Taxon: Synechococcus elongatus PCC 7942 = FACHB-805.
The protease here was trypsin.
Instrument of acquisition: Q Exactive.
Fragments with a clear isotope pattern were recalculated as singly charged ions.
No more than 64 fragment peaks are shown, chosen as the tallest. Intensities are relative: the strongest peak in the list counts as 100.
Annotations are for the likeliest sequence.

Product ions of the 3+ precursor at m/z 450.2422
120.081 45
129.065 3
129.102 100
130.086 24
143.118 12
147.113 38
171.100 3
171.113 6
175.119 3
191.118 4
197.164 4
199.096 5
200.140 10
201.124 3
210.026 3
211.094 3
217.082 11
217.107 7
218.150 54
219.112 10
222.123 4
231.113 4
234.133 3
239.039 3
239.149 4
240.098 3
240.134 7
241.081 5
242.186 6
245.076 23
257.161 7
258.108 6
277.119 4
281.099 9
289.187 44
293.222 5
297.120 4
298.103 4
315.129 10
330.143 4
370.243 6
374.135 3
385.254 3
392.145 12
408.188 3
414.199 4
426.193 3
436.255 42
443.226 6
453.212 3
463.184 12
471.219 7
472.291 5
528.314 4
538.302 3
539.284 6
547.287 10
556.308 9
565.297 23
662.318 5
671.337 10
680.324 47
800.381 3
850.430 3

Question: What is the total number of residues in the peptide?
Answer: 12 residues long.

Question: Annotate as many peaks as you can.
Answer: {"y1": 147.113, "y2": 218.150, "y3": 289.187, "y4": 436.255, "y5": 565.297, "y6": 680.324, "y8": 850.430, "b2": 242.186, "b3": 370.243, "b5": 556.308, "y1-H2O": 129.102, "y1-NH3": 130.086, "y2-H2O": 200.140, "y2-NH3": 201.124, "y5-H2O": 547.287, "y6-H2O": 662.318, "b5-H2O": 538.302, "b5-NH3": 539.284, "a5": 528.314, "int. GL-CO": 143.118, "int. GL": 171.113, "int. FA-CO": 191.118, "int. DE-CO": 217.082, "int. FA": 219.112, "int. QE-H2O": 240.098, "int. DE": 245.076, "int. KQ": 257.161, "int. QE": 258.108, "int. EF": 277.119, "int. QEG-H2O": 297.120, "int. QEG": 315.129, "int. DEF-H2O": 374.135, "int. DEF": 392.145, "int. KQEG": 443.226, "int. DEFA": 463.184, "imm F": 120.081}

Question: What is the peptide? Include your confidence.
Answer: IKQEGLDEFAAK - confident